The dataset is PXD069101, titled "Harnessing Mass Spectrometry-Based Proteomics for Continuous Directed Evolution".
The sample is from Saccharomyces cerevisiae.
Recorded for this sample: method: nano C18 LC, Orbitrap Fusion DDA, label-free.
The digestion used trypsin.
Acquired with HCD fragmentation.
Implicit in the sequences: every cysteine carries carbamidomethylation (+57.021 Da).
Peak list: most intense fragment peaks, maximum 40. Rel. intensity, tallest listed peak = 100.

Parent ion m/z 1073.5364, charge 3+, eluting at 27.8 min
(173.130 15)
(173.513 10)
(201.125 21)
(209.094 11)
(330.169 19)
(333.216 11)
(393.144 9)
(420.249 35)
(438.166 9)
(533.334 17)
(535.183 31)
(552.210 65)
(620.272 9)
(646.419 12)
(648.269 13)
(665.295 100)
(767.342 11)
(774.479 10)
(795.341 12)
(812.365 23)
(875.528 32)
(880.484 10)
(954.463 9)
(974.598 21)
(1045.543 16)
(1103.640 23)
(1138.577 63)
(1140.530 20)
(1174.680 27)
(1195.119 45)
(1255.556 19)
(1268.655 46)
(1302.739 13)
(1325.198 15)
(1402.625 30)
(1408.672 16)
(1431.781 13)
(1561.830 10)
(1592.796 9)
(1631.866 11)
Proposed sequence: EPDNNLFLGESNEKAEEQAEVTQLISSVK [99%]
Chemical formula: C137H220N36O53
Monoisotopic mass: 3217.5626 Da
Bonds covered: 18 of 28
Protein match: Sulfite reductase [NADPH] subunit beta (MET5, P47169)
Organism: Saccharomyces cerevisiae
Order not fixed by the main ion series: E1-N5, G9-E10, S11-E13, A15-E16, S27-K29
Annotated peaks: internal VT-CO (173.130), internal VT (201.125), b_2-H2O (209.094), internal EVT (330.169), y_3 (333.216), y_4 (420.249), b_4-H2O (438.166), y_5 (533.334), b_5-H2O (552.210), y_6 (646.419), b_6-H2O (665.295), y_7 (774.479), b_7-H2O (812.365), y_8 (875.528), y_16++ (880.484), y_9 (974.598), y_19++ (1045.543), y_10 (1103.640), y_21++ (1138.577), y_11 (1174.680), y_22++ (1195.119), y_23++ (1268.655), y_12 (1302.739), y_24++ (1325.198), y_13 (1431.781), y_15 (1631.866)